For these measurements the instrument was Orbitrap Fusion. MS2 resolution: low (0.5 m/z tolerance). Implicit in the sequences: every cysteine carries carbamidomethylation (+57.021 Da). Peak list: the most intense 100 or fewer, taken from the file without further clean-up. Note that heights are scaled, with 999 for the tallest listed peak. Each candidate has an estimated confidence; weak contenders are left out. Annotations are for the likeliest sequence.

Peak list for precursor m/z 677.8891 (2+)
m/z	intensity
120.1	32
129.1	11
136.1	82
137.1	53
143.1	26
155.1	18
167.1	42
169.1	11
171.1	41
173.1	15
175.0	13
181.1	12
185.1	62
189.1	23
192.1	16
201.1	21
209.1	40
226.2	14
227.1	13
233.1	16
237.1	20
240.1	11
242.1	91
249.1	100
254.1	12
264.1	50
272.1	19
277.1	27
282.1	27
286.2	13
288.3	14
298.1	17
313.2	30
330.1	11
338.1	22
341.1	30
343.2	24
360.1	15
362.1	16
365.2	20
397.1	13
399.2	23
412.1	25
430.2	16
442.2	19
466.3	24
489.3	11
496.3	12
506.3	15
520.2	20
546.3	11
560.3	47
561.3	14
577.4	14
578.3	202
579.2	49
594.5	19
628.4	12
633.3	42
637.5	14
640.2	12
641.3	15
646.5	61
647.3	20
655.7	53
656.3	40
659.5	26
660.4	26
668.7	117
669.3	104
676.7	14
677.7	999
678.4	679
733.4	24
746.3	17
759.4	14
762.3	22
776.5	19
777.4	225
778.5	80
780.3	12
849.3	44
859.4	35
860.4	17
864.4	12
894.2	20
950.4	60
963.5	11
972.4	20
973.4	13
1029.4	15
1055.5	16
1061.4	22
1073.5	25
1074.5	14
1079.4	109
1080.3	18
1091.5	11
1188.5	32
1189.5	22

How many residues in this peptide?
Its length is 12 residues.

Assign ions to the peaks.
y1 = 185.1; y2 = 282.1; y4 = 496.3; y7 = 777.4; y9 = 963.5; y10 = 1091.5; y10 2+ = 546.3; y11 = 1188.5; b2 = 264.1; b5 = 578.3; b7 = 746.3; b8 = 859.4; b9 = 972.4; b10 = 1073.5; y1-H2O = 167.1; y7-H2O = 759.4; b5-H2O = 560.3; b10-H2O = 1055.5; prec-H2O 2+ = 668.7; b5 iso1 = 579.2; y7 iso1 = 778.5; b8 iso1 = 860.4; b9 iso1 = 973.4; b10 iso1 = 1074.5; y11 iso1 = 1189.5

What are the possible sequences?
- R(+10.01)PQADPALLTPR(+10.01) 99%

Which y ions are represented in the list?
y1, y2, y4, y7, y9, y10 and y11.